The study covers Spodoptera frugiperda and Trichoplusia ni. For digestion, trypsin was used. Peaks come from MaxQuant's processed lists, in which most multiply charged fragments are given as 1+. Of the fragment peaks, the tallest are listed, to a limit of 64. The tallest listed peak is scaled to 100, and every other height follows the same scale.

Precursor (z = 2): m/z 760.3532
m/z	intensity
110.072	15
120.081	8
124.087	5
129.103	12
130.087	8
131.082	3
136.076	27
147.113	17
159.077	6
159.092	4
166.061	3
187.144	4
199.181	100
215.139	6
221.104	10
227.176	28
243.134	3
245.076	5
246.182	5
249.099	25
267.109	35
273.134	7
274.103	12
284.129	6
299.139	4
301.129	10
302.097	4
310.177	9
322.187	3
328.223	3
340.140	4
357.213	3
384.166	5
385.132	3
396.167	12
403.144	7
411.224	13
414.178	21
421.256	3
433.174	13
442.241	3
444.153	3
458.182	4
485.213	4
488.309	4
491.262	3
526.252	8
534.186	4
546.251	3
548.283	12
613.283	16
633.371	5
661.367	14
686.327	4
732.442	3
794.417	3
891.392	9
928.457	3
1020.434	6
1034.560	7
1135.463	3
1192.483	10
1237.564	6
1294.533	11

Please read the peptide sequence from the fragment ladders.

Precursor (2+) at m/z 760.3532: neutral mass 1518.692 Da.

We read the y series from the C-terminus, starting from water plus a proton (19.018):
y1 147.113: +128.095 = K
y2 310.177: +163.064 = Y
y3 411.224: +101.047 = T
y4 526.252: +115.028 = D
y5 613.283: +87.031 = S
y7 891.392: +278.109 = a mass that would fit D + Y, or F + M
y8 1020.434: +129.042 = E
y9 1135.463: +115.029 = D
y10 1192.483: +57.020 = G
What is left from the last y ion to MH+: 327.22 = an unread stretch

The b-ion series, read from the N-terminus, with a start of 1.007 (one proton):
b2 227.176: +226.169 = maybe L/I + L/I
b3 328.223: +101.047 = T

Sequence with mass gaps: [226.169 Da]TGDE[278.109 Da]SDTYK.

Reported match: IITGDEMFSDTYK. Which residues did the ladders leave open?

226.169 Da is II, whose residues add up to 226.168.
278.109 Da is MF, whose residues add up to 278.109.
Calculated mass 1518.691 Da; observed 1518.692 Da.

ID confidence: confident, 99%
Fragment annotation:
- imm(F), 120.081
- y1-H2O, 129.103
- y1-NH3, 130.087
- TG-CO internal, 131.082
- imm(Y), 136.076
- y1, 147.113
- TG internal, 159.077
- IT-CO internal, 187.144
- a2, 199.181
- IT internal, 215.139
- b2, 227.176
- DE internal, 245.076
- TGD internal, 274.103
- GDE internal, 302.097
- y2, 310.177
- b3, 328.223
- TGDE internal, 403.144
- y3, 411.224
- y4, 526.252
- y5, 613.283
- y7, 891.392
- y8, 1020.434
- y9, 1135.463
- y10, 1192.483